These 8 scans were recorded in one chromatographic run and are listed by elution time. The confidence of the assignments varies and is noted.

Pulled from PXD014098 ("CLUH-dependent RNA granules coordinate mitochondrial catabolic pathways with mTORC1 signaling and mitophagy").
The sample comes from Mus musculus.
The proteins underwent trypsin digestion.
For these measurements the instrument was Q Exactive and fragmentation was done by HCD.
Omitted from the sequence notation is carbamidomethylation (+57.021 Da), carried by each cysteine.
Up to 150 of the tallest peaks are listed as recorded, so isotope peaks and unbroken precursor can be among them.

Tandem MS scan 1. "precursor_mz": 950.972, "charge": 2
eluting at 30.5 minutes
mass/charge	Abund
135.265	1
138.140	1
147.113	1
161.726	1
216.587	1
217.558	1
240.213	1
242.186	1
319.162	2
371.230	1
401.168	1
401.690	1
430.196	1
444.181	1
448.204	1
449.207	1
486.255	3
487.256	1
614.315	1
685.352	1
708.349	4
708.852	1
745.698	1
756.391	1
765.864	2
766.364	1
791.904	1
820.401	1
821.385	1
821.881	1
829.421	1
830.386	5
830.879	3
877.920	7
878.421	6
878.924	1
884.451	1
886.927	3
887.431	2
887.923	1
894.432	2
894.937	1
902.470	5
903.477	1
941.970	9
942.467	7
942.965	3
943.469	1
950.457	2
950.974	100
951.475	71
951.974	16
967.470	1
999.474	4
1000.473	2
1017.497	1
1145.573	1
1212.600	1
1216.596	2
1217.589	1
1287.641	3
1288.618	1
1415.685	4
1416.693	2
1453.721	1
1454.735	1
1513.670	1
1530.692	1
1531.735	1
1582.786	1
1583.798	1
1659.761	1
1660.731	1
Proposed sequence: IKEDGAAAQDGRLQEGDK
Probability correct: 99%
Share of listed intensity explained: 93% | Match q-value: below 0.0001 | Precursor neutral mass: 1899.929 Da
Fragment matches:
950.974 precursor²⁺
951.475 precursor²⁺ 13C
951.974 precursor²⁺ 13C2
941.970 precursor-H2O²⁺
877.920 b17²⁺
942.467 precursor-H2O²⁺ 13C
878.421 b17²⁺ 13C
902.470 y8
830.386 y16²⁺
999.474 b10
708.349 y14²⁺
1415.685 y14
486.255 b4
942.965 precursor-H2O²⁺ 13C2
1287.641 y12
765.864 y15²⁺
894.432 y17²⁺
1416.693 y14 13C
319.162 y3
1216.596 y11
1000.473 b10 13C
708.852 y14²⁺ 13C
685.352 b7
894.937 y17²⁺ 13C
903.477 y8 13C
791.904 b15²⁺
878.924 b17²⁺ 13C2
448.204 y4
1017.497 y9
614.315 b6
943.469 precursor-H2O²⁺ 13C3
766.364 y15²⁺ 13C
371.230 b3
821.881 y16-H2O²⁺ 13C
1659.761 y16
821.385 y16-H2O²⁺
756.391 b8
1583.798 b15 13C
1582.786 b15
884.451 b9
449.207 y4 13C
430.196 y4-H2O
242.186 b2
820.401 b16²⁺
1212.600 b12
487.256 b4 13C
147.113 y1

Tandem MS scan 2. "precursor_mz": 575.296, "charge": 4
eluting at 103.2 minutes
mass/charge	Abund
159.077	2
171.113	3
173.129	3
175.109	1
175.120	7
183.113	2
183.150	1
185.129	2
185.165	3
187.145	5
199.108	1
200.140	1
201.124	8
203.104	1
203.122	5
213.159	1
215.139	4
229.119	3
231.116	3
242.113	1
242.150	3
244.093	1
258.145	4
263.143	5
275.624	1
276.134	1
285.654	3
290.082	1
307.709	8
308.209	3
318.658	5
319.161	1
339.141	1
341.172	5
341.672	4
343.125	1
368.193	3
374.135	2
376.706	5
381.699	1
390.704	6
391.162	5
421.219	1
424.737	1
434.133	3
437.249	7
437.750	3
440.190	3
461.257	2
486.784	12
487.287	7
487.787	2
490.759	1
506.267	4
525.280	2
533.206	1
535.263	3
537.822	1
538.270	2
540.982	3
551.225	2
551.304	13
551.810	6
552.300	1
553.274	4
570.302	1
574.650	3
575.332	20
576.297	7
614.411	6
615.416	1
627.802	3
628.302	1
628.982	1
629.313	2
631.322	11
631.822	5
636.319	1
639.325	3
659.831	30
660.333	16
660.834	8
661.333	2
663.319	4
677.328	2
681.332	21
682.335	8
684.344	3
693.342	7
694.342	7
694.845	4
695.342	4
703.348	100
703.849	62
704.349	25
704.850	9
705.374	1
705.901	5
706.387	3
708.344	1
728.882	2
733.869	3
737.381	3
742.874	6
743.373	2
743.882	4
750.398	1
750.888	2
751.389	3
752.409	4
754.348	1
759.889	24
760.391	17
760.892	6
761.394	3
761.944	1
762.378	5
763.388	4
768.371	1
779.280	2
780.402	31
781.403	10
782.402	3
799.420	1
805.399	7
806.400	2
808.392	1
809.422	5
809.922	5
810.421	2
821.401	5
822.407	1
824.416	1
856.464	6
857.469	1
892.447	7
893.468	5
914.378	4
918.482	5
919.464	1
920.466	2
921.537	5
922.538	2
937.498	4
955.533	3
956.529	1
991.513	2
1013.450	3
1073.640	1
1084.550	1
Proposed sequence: GGSHTIQVISGCEVGSDGRLLR
Probability correct: 99%
Share of listed intensity explained: 70% | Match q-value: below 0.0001 | Precursor neutral mass: 2297.155 Da
Fragment matches:
703.348 y13²⁺
703.849 y13²⁺ 13C
780.402 b8
659.831 y12²⁺
704.349 y13²⁺ 13C2
759.889 y14²⁺
681.332 b7
760.391 y14²⁺ 13C
660.333 y12²⁺ 13C
551.304 y10²⁺
486.784 y9²⁺
631.322 y11²⁺
781.403 b8 13C
704.850 y13²⁺ 13C3
660.834 y12²⁺ 13C2
201.124 int IS
682.335 b7 13C
307.709 y5²⁺
487.287 y9²⁺ 13C
437.249 y8²⁺
175.120 y1
614.411 y5
551.810 y10²⁺ 13C
390.704 b8²⁺
760.892 y14²⁺ 13C2
856.464 y8-NH3
809.422 y15²⁺
187.145 int TI-CO
631.822 y11²⁺ 13C
341.172 b7²⁺
809.922 y15²⁺ 13C
215.139 int TI
752.409 a8
258.145 int ISG
553.274 b6
663.319 b7-H2O
341.672 b7²⁺ 13C
440.190 b5
535.263 b6-H2O
242.150 int IQ
229.119 int EV
437.750 y8²⁺ 13C
173.129 int IS-CO
761.394 y14²⁺ 13C3
782.402 b8 13C2
308.209 y5²⁺ 13C
434.133 int SGCE
185.165 int VI-CO
955.533 y9-NH3
751.389 y14-H2O²⁺ 13C
810.421 y15²⁺ 13C2
750.888 y14-H2O²⁺
661.333 y12²⁺ 13C3
183.113 int IS-H2O
487.787 y9²⁺ 13C2
525.280 a6
421.219 y11³⁺
857.469 y8-NH3 13C
490.759 b10²⁺
339.141 b4
290.082 int CE
213.159 int VI
956.529 y9-NH3 13C
615.416 y5 13C
381.699 b8-H2O²⁺

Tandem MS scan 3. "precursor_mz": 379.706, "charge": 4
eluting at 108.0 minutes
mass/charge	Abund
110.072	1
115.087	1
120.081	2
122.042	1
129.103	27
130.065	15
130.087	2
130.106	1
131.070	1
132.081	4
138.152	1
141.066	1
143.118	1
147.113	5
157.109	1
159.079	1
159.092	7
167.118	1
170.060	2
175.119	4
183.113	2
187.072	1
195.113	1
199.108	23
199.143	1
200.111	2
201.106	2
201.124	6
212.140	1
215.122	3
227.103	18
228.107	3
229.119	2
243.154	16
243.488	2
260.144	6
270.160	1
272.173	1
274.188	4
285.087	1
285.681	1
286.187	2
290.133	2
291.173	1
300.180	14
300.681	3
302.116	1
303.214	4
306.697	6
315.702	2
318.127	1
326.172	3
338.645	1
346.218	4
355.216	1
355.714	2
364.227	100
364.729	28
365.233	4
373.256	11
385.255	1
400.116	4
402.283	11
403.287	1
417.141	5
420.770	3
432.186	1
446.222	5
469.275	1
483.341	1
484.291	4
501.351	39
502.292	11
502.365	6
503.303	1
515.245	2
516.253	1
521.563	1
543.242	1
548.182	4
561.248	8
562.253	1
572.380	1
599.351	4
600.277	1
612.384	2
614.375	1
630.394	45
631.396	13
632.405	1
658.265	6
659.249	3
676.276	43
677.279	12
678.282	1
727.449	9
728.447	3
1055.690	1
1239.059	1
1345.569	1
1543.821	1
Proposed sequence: KMWDDLPEVVRK
Probability correct: 99%
Share of listed intensity explained: 79% | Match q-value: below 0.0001 | Precursor neutral mass: 1514.795 Da
Fragment matches:
364.227 y6²⁺
630.394 y5
676.276 b5
501.351 y4
364.729 y6²⁺ 13C
129.103 y1-H2O
199.108 int PE-CO
227.103 int PE
243.154 y6³⁺
631.396 y5 13C
677.279 b5 13C
402.283 y3
727.449 y6
561.248 b4
159.092 imm W
201.124 int DL-CO
306.697 y5-H2O²⁺
658.265 b5-H2O
260.144 b2
446.222 b3
147.113 y1
417.141 int WDD
484.291 int EVVR
303.214 y2
365.233 y6²⁺ 13C2
548.182 int MWDD
228.107 int PE 13C
728.447 y6 13C
659.249 b5-NH3
420.770 y7²⁺
326.172 int DLP
612.384 y5-H2O
130.087 y1-NH3
355.714 y6-NH3²⁺
290.133 int MW-CO
315.702 y5²⁺
243.488 y6³⁺ 13C
200.111 int PE-CO 13C
229.119 int DL
286.187 y2-NH3
483.341 y4-H2O
403.287 y3 13C
385.255 y3-NH3
543.242 b4-H2O
678.282 b5 13C2
130.106 y1-H2O 13C
632.405 y5 13C2
562.253 b4 13C
302.116 int WD
318.127 int MW
469.275 y8-H2O²⁺
199.143 int VV
338.645 b5²⁺

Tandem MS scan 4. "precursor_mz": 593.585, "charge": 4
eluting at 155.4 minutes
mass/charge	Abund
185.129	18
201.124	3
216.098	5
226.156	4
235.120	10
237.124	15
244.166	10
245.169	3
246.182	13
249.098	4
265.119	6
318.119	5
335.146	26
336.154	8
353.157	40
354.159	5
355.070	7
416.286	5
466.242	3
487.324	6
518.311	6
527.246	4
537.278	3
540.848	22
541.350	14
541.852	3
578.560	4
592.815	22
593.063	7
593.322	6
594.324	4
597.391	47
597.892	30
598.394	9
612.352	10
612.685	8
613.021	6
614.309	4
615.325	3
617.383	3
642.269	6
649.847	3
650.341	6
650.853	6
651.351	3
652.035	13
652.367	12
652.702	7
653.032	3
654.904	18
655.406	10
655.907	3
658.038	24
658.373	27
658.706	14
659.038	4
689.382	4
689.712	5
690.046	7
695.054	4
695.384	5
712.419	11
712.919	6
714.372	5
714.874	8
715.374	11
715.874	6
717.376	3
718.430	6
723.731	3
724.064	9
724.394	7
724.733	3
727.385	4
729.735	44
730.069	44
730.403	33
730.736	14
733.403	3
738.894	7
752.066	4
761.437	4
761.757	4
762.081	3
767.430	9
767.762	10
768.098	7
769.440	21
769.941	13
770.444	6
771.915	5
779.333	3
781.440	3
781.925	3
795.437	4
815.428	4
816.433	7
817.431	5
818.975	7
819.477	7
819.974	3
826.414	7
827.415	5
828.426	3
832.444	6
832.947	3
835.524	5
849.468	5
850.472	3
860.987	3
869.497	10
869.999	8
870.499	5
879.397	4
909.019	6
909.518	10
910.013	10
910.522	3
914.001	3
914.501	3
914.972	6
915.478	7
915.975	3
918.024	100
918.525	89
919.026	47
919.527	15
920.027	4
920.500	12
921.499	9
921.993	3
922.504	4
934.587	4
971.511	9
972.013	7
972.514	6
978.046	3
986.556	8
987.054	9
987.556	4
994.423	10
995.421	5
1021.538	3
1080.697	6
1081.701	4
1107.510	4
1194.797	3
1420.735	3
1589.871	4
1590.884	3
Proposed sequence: ALSQHPTVNDDLPNRIIAGLVK
Probability correct: 99%
Share of listed intensity explained: 68% | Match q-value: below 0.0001 | Precursor neutral mass: 2370.311 Da
Fragment matches:
918.024 y17²⁺
918.525 y17²⁺ 13C
597.391 y11²⁺
919.026 y17²⁺ 13C2
730.069 y20³⁺ 13C
729.735 y20³⁺
353.157 int SQH
730.403 y20³⁺ 13C2
597.892 y11²⁺ 13C
658.373 y18³⁺ 13C
335.146 int SQH-H2O
658.038 y18³⁺
540.848 y10²⁺
769.440 y14²⁺
185.129 b2
654.904 y12²⁺
919.527 y17²⁺ 13C3
658.706 y18³⁺ 13C2
730.736 y20³⁺ 13C3
541.350 y10²⁺ 13C
769.941 y14²⁺ 13C
246.182 y2
712.419 y13²⁺
767.762 y21³⁺ 13C
909.518 y17-NH3²⁺
655.406 y12²⁺ 13C
235.120 int HP
910.013 y17-NH3²⁺ 13C
244.166 y5²⁺
612.352 y17³⁺
869.497 y16²⁺
598.394 y11²⁺ 13C2
987.054 y18²⁺ 13C
767.430 y21³⁺
986.556 y18²⁺
612.685 y17³⁺ 13C
869.999 y16²⁺ 13C
816.433 b8-H2O
818.975 y15²⁺
819.477 y15²⁺ 13C
768.098 y21³⁺ 13C2
712.919 y13²⁺ 13C
1080.697 y10
487.324 y5
770.444 y14²⁺ 13C2
909.019 y17-H2O²⁺
613.021 y17³⁺ 13C2
216.098 int SQ
354.159 int SQH 13C
416.286 y4
870.499 y16²⁺ 13C2
817.431 b8-H2O 13C
659.038 y18³⁺ 13C3
987.556 y18²⁺ 13C2
527.246 int PTVND
1081.701 y10 13C
978.046 y18-NH3²⁺
537.278 b5
201.124 int LS
541.852 y10²⁺ 13C2
910.522 y17-NH3²⁺ 13C2
655.907 y12²⁺ 13C2
860.987 y16-NH3²⁺
466.242 int LSQH
819.974 y15²⁺ 13C2

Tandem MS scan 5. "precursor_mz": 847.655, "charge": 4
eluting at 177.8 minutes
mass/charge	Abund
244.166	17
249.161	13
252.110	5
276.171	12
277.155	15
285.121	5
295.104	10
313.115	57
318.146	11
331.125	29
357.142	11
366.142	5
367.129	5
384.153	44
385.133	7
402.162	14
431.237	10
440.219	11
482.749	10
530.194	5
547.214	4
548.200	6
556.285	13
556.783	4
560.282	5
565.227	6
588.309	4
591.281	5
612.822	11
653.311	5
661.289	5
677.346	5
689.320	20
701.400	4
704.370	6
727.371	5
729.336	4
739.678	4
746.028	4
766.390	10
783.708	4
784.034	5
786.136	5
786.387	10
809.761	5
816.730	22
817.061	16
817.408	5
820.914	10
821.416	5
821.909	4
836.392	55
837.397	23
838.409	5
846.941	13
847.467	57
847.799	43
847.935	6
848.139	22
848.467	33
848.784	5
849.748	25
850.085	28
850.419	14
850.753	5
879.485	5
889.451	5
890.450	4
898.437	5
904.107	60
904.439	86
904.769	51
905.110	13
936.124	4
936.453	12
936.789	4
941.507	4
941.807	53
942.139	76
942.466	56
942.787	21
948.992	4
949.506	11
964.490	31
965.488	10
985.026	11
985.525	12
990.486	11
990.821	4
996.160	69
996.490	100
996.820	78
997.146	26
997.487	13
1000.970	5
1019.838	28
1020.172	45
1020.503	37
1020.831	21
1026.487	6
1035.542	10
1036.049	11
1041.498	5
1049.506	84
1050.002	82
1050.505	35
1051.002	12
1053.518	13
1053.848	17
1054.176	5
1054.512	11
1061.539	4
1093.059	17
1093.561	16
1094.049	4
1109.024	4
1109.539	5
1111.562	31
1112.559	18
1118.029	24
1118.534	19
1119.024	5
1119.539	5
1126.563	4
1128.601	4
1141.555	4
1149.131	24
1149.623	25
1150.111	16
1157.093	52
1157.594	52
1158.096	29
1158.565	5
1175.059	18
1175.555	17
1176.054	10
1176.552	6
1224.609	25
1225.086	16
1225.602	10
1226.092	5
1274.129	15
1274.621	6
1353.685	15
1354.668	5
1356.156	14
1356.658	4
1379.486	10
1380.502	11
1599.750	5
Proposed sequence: DNTAYLYVVNHPNMDSTVEIFKFEEQQR
Probability correct: 99%
Share of listed intensity explained: 68% | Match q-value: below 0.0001 | Precursor neutral mass: 3386.591 Da
Fragment matches:
996.490 y24³⁺ 13C
904.439 y22³⁺ 13C
1049.506 y17²⁺
1050.002 y17²⁺ 13C
996.820 y24³⁺ 13C2
942.139 y23³⁺ 13C
996.160 y24³⁺
904.107 y22³⁺
313.115 b3-H2O
942.466 y23³⁺ 13C2
836.392 y6
941.807 y23³⁺
904.769 y22³⁺ 13C2
1020.172 y25³⁺ 13C
384.153 b4-H2O
1020.503 y25³⁺ 13C2
1050.505 y17²⁺ 13C2
1111.562 y8
964.490 y7
331.125 b3
1019.838 y25³⁺
850.085 y21³⁺ 13C
997.146 y24³⁺ 13C3
1224.609 y20²⁺
849.748 y21³⁺
1118.029 y18²⁺
837.397 y6 13C
816.730 y20³⁺
1020.831 y25³⁺ 13C3
689.320 y5
1118.534 y18²⁺ 13C
1175.059 y19²⁺
1112.559 y8 13C
1053.848 y26³⁺ 13C
1175.555 y19²⁺ 13C
817.061 y20³⁺ 13C
277.155 int YL
1274.129 y21²⁺
1353.685 y10
850.419 y21³⁺ 13C2
402.162 b4
1053.518 y26³⁺
905.110 y22³⁺ 13C3
249.161 int YL-CO
556.285 y8²⁺
276.171 int FK
1051.002 y17²⁺ 13C3
1054.512 y26³⁺ 13C3
612.822 y9²⁺
440.219 int YLY
1176.054 y19²⁺ 13C2
431.237 y3
965.488 y7 13C
482.749 y7²⁺
820.914 y13²⁺
385.133 b4-NH3
1274.621 y21²⁺ 13C
548.200 b5-NH3
565.227 b5
1176.552 y19²⁺ 13C3
677.346 y10²⁺
1109.539 y18-NH3²⁺
821.416 y13²⁺ 13C
252.110 int NH
850.753 y21³⁺ 13C3
560.282 y4
1000.970 y16²⁺
1054.176 y26³⁺ 13C2
661.289 b6-NH3
783.708 y19³⁺
1109.024 y18-H2O²⁺
556.783 y8²⁺ 13C
547.214 b5-H2O

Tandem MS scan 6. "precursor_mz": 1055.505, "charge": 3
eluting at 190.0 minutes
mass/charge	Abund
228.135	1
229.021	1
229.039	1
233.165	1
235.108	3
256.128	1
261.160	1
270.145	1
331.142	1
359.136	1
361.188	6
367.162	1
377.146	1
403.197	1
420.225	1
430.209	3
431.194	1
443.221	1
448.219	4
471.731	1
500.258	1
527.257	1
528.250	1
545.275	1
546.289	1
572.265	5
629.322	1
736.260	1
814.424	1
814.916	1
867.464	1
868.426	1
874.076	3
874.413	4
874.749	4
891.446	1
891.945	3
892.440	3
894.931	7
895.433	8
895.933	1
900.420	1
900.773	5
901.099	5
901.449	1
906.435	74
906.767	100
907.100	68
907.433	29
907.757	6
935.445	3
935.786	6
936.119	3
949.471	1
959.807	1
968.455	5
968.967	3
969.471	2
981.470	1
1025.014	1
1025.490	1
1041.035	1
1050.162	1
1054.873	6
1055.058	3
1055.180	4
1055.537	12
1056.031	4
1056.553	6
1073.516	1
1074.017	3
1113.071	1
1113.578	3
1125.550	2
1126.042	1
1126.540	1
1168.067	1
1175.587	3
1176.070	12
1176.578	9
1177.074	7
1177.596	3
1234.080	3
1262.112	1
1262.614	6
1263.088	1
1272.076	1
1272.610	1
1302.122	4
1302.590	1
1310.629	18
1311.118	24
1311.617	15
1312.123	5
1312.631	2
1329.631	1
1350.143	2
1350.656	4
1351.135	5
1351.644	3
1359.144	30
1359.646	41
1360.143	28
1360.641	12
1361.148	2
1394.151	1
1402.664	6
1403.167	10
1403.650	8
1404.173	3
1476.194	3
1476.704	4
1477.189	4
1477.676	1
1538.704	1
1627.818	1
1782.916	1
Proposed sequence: VNFSPPGDTSNLFPGTWYLERVDEMHR
Probability correct: 90%
Share of listed intensity explained: 36% | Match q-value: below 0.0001 | Precursor neutral mass: 3163.493 Da
Fragment matches:
1359.646 y23²⁺ 13C
1359.144 y23²⁺
1360.143 y23²⁺ 13C2
1310.629 y22²⁺
1176.070 y19²⁺
1360.641 y23²⁺ 13C3
1403.167 y24²⁺ 13C
1176.578 y19²⁺ 13C
895.433 y14²⁺ 13C
894.931 y14²⁺
1177.074 y19²⁺ 13C2
361.188 b3
1402.664 y24²⁺
935.786 y24³⁺ 13C
572.265 y4
968.455 y15²⁺
1350.656 y23-NH3²⁺
448.219 b4
1476.704 y25²⁺ 13C
1302.122 y22-NH3²⁺
935.445 y24³⁺
1476.194 y25²⁺
235.108 int FS
936.119 y24³⁺ 13C2
430.209 b4-H2O
1125.550 y18²⁺
1350.143 y23-H2O²⁺
1025.014 y16²⁺
1126.540 y18²⁺ 13C2
1329.631 y10-H2O
367.162 int PPGD
1126.042 y18²⁺ 13C
1262.112 y21²⁺
443.221 y3
431.194 b4-NH3
895.933 y14²⁺ 13C2
1394.151 y24-NH3²⁺
403.197 int FPGT
228.135 int NL
545.275 b5
528.250 b5-NH3
261.160 int LF
420.225 a4
1073.516 y17-NH3²⁺
527.257 b5-H2O
471.731 y7²⁺
233.165 int LF-CO
256.128 int PGT

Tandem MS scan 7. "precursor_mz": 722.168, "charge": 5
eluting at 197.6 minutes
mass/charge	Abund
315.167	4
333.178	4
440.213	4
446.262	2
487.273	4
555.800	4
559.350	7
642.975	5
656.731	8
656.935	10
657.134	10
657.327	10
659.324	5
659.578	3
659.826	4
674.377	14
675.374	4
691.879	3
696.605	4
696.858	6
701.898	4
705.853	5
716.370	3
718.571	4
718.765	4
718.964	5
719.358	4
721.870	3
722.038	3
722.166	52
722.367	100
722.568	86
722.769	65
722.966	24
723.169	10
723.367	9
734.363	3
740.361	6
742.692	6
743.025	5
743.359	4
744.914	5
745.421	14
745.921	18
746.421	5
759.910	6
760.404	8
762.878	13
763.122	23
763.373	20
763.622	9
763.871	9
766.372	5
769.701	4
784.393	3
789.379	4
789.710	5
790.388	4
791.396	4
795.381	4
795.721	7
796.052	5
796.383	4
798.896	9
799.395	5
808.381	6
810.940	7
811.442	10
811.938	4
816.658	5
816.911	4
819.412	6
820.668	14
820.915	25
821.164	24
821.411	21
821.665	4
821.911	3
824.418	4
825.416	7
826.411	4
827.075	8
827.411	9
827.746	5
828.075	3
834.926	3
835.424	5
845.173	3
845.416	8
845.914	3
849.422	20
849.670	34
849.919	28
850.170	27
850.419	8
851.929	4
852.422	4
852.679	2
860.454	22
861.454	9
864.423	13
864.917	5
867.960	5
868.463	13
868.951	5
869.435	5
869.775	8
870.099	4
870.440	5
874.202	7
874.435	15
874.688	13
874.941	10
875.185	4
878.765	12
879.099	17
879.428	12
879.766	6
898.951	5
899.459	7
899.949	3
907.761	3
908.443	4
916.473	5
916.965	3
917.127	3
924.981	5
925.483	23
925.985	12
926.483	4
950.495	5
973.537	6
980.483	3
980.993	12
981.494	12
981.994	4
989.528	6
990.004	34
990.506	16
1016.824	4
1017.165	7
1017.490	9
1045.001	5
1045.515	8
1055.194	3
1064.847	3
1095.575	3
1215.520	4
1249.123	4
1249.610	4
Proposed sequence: LVDPERDMSLRLNEQYEHASIHLWDLLEGK
Probability correct: 99%
Share of listed intensity explained: 40% | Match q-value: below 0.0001 | Precursor neutral mass: 3605.804 Da
Fragment matches:
722.367 precursor⁵⁺ 13C
722.568 precursor⁵⁺ 13C2
722.769 precursor⁵⁺ 13C3
722.166 precursor⁵⁺
860.454 y7
879.099 b22³⁺ 13C
674.377 y6
879.428 b22³⁺ 13C2
878.765 b22³⁺
657.134 y27⁵⁺ 13C2
656.935 y27⁵⁺ 13C
861.454 y7 13C
656.731 y27⁵⁺
899.459 b15²⁺ 13C
795.721 b20³⁺ 13C
559.350 y5
825.416 b7
1017.165 b25³⁺ 13C
973.537 y8
759.910 y13²⁺
808.381 b7-NH3
879.766 b22³⁺ 13C3
742.692 b18³⁺
898.951 b15²⁺
743.025 b18³⁺ 13C
916.473 b23³⁺
796.052 b20³⁺ 13C2
718.964 precursor-NH3⁵⁺ 13C
766.372 b19³⁺
835.424 b14²⁺ 13C
1045.001 b17²⁺
795.381 b20³⁺
824.418 y14²⁺
718.571 precursor-H2O⁵⁺
487.273 y8²⁺
796.383 b20³⁺ 13C3
555.800 y9²⁺
718.765 precursor-NH3⁵⁺
333.178 y3
315.167 y3-H2O
743.359 b18³⁺ 13C2
1249.123 b21²⁺
1016.824 b25³⁺
834.926 b14²⁺
980.483 b16²⁺
446.262 y4

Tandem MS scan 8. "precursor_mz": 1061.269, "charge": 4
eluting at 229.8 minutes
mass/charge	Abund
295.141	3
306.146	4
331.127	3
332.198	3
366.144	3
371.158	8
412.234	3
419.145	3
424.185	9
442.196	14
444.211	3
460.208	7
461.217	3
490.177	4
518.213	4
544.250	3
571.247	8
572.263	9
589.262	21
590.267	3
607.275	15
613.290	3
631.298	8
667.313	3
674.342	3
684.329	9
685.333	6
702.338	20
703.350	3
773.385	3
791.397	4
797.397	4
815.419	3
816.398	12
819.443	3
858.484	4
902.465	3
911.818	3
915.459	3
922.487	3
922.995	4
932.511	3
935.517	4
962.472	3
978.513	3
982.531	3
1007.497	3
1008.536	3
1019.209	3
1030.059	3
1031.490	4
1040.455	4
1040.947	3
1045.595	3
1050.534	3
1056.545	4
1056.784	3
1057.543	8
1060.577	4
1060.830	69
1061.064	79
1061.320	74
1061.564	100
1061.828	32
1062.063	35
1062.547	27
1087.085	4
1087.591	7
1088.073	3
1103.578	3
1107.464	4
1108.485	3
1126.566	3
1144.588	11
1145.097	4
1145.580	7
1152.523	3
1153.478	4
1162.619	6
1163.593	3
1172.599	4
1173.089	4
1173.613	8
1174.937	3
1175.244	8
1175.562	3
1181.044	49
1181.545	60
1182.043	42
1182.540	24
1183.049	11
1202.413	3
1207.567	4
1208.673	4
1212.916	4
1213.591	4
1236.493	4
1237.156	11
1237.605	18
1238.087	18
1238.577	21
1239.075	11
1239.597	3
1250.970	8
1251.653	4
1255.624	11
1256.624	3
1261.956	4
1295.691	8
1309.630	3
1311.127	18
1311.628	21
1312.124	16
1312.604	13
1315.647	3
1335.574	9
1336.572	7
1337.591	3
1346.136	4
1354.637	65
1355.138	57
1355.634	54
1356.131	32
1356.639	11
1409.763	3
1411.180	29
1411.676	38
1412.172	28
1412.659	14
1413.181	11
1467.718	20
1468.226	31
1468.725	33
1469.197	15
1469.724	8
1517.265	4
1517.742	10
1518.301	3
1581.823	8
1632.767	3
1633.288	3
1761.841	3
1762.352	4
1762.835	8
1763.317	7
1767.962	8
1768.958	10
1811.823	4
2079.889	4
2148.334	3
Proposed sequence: ATESAFIASTDDVLISFLPLAHM[Oxidation]FETVVECVM[Oxidation]LCHGAK
Probability correct: 75%
Could also be: ATESAFIASTDDVLISFLPLAH[Oxidation]M[Oxidation]FETVVECVMLCHGAK, probability 10%
Precursor neutral mass: 4241.047 Da
Fragment matches (first sequence):
1354.637 y23²⁺
1181.545 y20²⁺ 13C
1355.138 y23²⁺ 13C
1355.634 y23²⁺ 13C2
1181.044 y20²⁺
1182.043 y20²⁺ 13C2
1411.676 y24²⁺ 13C
1468.725 y25²⁺ 13C2
1356.131 y23²⁺ 13C3
1468.226 y25²⁺ 13C
1411.180 y24²⁺
1412.172 y24²⁺ 13C2
1182.540 y20²⁺ 13C3
589.262 b6-H2O
1311.628 y22²⁺ 13C
702.338 b7-H2O
1467.718 y25²⁺
1237.605 y21²⁺
1311.127 y22²⁺
1312.124 y22²⁺ 13C2
607.275 b6
442.196 b5-H2O
572.263 y5
371.158 b4-H2O
460.208 b5
791.397 b8
306.146 int SAF
1346.136 y23-NH3²⁺
1762.352 y31²⁺ 13C
1517.265 y26²⁺
2079.889 y17
1040.455 y17²⁺
419.145 int STDD
1761.841 y31²⁺
332.198 int AFI
773.385 b8-H2O
412.234 y4
590.267 b6-H2O 13C